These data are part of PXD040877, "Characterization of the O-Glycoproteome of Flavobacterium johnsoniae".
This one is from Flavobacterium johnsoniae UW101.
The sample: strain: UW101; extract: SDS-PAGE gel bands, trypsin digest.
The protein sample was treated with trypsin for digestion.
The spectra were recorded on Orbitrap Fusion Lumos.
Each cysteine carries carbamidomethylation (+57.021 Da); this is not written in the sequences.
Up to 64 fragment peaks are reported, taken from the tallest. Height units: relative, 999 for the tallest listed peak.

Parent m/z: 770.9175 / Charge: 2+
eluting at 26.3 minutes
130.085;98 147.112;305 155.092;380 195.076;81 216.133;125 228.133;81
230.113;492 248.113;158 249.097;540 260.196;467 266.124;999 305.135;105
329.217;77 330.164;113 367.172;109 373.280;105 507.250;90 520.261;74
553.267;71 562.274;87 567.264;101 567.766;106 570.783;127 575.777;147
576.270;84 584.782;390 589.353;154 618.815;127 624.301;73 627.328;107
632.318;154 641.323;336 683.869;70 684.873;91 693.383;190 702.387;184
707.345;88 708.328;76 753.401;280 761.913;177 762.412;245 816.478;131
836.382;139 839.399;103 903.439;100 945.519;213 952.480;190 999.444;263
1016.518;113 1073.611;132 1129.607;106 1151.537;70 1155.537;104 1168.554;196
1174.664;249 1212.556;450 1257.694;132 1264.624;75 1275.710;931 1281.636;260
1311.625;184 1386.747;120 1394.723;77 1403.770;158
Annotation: 147.112 -> y1 +K | 260.196 -> y2 +L | 373.280 -> y3 +I | 589.353 -> y5 +SE | 816.478 -> y7 +NI | 945.519 -> y8 +E | 1073.611 -> y9 +K | 1174.664 -> y10 +T | 1275.710 -> y11 +T | 1403.770 -> y12 +Q | 702.387 -> y12(2+) | 266.124 -> b2 +HQ | 367.172 -> b3 +T | 839.399 -> b7 | 952.480 -> b8 +I | 520.261 -> b9(2+) +S | 1168.554 -> b10 +E | 584.782 -> b10(2+) | 1281.636 -> b11 +I | 641.323 -> b11(2+) | 1394.723 -> b12 +L | 130.085 -> y1-NH3 | 1257.694 -> y11-H2O | 1386.747 -> y12-NH3 | 693.383 -> y12-H2O(2+) | 248.113 -> b2-H2O | 249.097 -> b2-NH3 | 707.345 -> b6-H2O | 708.328 -> b6-NH3 | 1151.537 -> b10-NH3 | 575.777 -> b10-H2O(2+) | 576.270 -> b10-NH3(2+) | 632.318 -> b11-H2O(2+) | 761.913 -> parent-H2O(2+) | 228.133 -> int(NI) | 330.164 -> int(ISE) | 762.412 -> parent-H2O(2+) M+1
Peptide: HQTTKENISEILK 99%
Modifications: none; Chemical formula: C66H113N19O23; Precursor mass error: -3.4 ppm; Protein match: 3-methyl-2-oxobutanoate dehydrogenase (2-methylpropanoyl-transferring) (Fjoh_4512, A5FBA2); Species: Flavobacterium johnsoniae; Precursor neutral mass: 1539.820 Da
Probable co-eluting peptide: TQVGGVYQNSSSTGR, 2+, precursor 770.87. Ions: 230.113 -> b2 | 507.250 -> y5 | 836.382 -> y8 | 999.444 -> y9 | 1155.537 -> y11 | 1212.556 -> y12 | 1311.625 -> y13